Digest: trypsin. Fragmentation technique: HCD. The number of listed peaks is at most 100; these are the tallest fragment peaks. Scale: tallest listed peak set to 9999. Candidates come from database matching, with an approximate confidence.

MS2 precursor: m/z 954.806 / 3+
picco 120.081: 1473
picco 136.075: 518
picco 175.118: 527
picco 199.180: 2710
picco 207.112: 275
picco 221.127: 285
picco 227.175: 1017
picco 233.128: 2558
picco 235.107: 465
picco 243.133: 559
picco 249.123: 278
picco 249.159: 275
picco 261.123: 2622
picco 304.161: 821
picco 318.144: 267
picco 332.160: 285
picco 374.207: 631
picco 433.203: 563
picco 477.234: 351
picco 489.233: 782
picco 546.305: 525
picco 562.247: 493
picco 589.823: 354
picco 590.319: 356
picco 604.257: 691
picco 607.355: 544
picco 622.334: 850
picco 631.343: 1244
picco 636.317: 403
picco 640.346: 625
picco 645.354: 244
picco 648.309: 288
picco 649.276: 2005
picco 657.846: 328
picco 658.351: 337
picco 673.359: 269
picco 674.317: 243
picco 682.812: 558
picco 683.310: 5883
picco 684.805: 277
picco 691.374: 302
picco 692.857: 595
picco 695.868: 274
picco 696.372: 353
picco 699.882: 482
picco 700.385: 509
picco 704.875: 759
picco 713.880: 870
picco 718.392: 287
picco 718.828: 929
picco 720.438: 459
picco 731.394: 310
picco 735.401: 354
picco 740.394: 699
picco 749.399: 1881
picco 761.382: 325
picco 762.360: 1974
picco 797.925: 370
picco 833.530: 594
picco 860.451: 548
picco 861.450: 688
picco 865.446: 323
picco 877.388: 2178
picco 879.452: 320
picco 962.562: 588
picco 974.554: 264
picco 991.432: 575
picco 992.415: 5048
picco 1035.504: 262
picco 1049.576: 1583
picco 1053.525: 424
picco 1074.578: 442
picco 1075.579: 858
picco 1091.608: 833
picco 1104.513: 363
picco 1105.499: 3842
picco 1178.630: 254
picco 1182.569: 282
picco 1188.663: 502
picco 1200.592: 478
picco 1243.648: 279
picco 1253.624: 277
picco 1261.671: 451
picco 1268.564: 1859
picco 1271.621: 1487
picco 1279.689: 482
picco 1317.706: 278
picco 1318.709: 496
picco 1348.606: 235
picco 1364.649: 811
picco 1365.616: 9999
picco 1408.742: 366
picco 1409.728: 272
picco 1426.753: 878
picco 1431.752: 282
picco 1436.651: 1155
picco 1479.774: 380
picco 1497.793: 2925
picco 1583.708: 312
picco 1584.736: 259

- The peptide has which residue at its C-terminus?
  Arginine [R].

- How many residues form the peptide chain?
  The peptide is 24 residues long.

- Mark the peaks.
  120.081 imm. F; 136.075 imm. Y; 175.118 y1; 199.180 a2; 221.127 internal-TF-CO; 227.175 b2; 233.128 internal-PY-CO; 243.133 internal-LE; 249.123 internal-TF; 261.123 internal-PY; 304.161 y2; 332.160 internal-APY; 374.207 internal-PYI; 433.203 y3; 489.233 internal-PYID; 546.305 b9++; 562.247 y4; 589.823 b10++; 604.257 internal-PYIDD; 607.355 b5; 631.343 b11-H2O++; 640.346 b11++; 649.276 y5; 683.310 y11++; 704.875 b12-H2O++; 713.880 b12++; 718.828 y12++; 720.438 b6; 740.394 b13-H2O++; 749.399 b13++; 762.360 y6; 797.925 b14++; 833.530 b7; 877.388 y7; 879.452 b15++; 962.562 b8; 992.415 y8; 1074.578 b9-NH3; 1091.608 b9; 1105.499 y9; 1178.630 b10; 1261.671 b11-H2O; 1268.564 y10; 1271.621 b22-NH3++; 1279.689 b11; 1365.616 y11; 1408.742 b12-H2O; 1409.728 b12-NH3; 1426.753 b12; 1436.651 y12; 1479.774 b13-H2O; 1497.793 b13; 1583.708 y13

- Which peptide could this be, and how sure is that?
  1. IIKDHLLEESTFAPYIDDLSEEQ[Deamidated]R, 99%